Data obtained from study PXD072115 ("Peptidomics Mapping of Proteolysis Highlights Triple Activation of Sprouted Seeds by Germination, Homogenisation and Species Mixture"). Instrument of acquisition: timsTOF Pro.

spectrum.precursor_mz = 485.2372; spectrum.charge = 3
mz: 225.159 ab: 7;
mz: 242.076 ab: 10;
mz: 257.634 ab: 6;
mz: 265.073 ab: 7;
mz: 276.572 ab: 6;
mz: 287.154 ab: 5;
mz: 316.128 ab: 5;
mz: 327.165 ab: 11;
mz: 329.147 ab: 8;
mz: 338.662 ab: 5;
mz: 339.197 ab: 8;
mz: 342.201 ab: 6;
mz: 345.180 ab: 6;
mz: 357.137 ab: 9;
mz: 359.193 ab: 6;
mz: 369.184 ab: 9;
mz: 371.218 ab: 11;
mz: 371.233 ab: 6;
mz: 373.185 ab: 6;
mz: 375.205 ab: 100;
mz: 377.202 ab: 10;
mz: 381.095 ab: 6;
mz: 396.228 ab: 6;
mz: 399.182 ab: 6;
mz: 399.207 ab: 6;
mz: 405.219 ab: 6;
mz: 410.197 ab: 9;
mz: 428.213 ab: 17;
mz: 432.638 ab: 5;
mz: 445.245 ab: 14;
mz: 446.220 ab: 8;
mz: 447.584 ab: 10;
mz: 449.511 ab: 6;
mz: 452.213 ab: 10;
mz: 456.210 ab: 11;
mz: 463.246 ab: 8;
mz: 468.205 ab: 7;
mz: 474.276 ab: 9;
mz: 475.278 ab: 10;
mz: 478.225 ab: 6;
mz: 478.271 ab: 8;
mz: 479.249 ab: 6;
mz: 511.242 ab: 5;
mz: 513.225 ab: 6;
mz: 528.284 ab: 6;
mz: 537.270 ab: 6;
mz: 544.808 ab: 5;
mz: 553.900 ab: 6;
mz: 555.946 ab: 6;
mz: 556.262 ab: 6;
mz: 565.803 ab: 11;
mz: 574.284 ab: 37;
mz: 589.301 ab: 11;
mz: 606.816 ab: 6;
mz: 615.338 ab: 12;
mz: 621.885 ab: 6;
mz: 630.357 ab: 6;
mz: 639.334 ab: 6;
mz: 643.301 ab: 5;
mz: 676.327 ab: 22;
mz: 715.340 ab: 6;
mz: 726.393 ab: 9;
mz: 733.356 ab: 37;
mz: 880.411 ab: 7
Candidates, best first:
1. DKTTQFGSDVPMK, probability 0.99
Modifications: none | Theoretical neutral mass: 1452.6919 Da | Mass error: -1.4 ppm | Protein match: NADPH-dependent aldehyde reductase 1, chloroplastic-like (LOC101506833, A0A1S2XVM2) | Species: Cicer arietinum | Observed mass: 1452.690 Da | Residues the ladder does not order: D1-T3, P11-K13
Ion assignments:
ion	m/z
b3-18	327.165
b3	345.180
y3	375.205
b4-18	428.213
b4	446.220
y4	474.276
b5-18	556.262
b5	574.284
y5	589.301
y6	676.327
y7-18	715.340
y7	733.356
y8	880.411